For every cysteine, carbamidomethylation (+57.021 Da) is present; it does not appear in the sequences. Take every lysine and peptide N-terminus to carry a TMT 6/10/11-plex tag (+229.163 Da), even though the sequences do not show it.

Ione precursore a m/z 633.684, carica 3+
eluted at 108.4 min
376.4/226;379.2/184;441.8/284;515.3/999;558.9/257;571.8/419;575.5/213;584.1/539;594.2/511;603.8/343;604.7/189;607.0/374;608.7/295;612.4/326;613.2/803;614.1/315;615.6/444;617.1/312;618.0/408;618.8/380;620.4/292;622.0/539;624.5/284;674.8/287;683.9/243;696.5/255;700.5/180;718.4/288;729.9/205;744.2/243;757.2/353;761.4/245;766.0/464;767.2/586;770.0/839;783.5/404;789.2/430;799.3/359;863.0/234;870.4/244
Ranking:
* QLIAQVM(ox)LYSQGFR (0.90)
PTMs: oxidation on M7
Monoisotopic mass: 1898.0287 Da
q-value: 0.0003
Source protein: Cytoplasmic dynein 1 heavy chain 1 (DYNC1H1, Q14204)
Position in protein: 2047-2060
Species: Homo sapiens
Interpreted peaks: y3+ = 379.2, b7++ = 515.3, y9++ = 558.9, b8++ = 571.8, b3+ = 584.1, y5+ = 594.2, y6+ = 757.2, b5+ = 783.5, b12++ = 789.2, b13++ = 863.0, y7+ = 870.4

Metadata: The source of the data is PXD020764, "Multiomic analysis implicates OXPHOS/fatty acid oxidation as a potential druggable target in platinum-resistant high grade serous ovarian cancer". The analysed material came from Homo sapiens. Recorded for this sample: material: cells; health: high grade serous ovarian cancer; extract: acetyl-lysine peptide enrichment (acetylome); multiplexed conditions: cell line pairs (platinum-sensitive and resistant), carboplatin 8 h, 24 h or vehicle, plus bridge channel. Digest: trypsin. Acquisition: CID on Orbitrap Fusion. Low-resolution MS/MS; allow 0.5 m/z on fragment masses.